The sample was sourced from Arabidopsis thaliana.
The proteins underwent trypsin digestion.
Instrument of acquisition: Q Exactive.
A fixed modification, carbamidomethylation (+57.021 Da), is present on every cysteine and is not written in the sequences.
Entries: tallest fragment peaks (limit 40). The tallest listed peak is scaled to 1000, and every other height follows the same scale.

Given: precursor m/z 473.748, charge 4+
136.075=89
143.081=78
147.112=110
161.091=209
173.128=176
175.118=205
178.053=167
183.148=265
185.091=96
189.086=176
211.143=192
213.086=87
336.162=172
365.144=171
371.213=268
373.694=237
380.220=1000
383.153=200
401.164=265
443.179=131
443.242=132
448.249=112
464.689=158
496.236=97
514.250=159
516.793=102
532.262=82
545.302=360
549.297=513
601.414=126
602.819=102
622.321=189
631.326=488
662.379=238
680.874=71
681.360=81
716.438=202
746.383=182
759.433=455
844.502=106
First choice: ETSTIVGDGSTQDAVKKR - confident
Modifications: none | Formula: C77H134N24O31 | Calculated mass: 1890.9647 Da | Backbone bonds with an ion: 9 of 17 | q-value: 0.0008 | Order not shown by the fragments: E1-I5, S10-T11, A14-K17
Peak identities: 631.326 [b6] | 545.302 [y10++] | 401.164 [b4-H2O] | 175.118 [y1] | 716.438 [y6] | 622.321 [y12-H2O++] | 514.250 [b5-H2O] | 601.414 [y5] | 844.502 [y7] | 516.793 [y9++] | 602.819 [y11++] | 213.086 [b2-H2O] | 532.262 [b5] | 680.874 [y13++]